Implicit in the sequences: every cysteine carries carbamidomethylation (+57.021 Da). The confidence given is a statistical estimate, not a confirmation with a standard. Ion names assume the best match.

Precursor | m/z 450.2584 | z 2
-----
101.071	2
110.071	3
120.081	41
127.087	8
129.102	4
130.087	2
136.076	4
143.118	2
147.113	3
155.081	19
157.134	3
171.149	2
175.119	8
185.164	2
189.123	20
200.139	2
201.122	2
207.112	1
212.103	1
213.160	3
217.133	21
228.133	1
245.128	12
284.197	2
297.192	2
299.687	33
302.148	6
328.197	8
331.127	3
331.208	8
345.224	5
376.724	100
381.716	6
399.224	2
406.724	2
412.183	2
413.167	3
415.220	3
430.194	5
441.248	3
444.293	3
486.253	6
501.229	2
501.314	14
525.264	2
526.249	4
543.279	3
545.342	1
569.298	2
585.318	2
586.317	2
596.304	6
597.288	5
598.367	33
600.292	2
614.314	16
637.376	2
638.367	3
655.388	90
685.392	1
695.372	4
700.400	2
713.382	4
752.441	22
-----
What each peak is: 175.12 -> y1 +R, 331.21 -> y3 +GV, 444.29 -> y4 +L, 501.31 -> y5 +G, 598.37 -> y6 +P, 299.69 -> y6++, 655.39 -> y7 +G, 328.20 -> y7++, 752.44 -> y8 +P, 376.72 -> y8++, 245.13 -> b2 +FP, 302.15 -> b3 +G, 638.37 -> y7-NH3, 217.13 -> a2, 127.09 -> internal-PG-CO, 155.08 -> internal-PG, 212.10 -> internal-GPG, 228.13 -> internal-GLG, 120.08 -> imm F
First choice: FPGPGLGVR (99%)
Mods: none; Precursor error: -0.3 ppm; Bond coverage: 7 of 8; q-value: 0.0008

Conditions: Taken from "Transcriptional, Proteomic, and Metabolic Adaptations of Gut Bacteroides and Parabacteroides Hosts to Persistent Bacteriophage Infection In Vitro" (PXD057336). Enzymatic digestion was performed using trypsin. The instrument was Orbitrap Exploris 480, and the fragmentation method was HCD.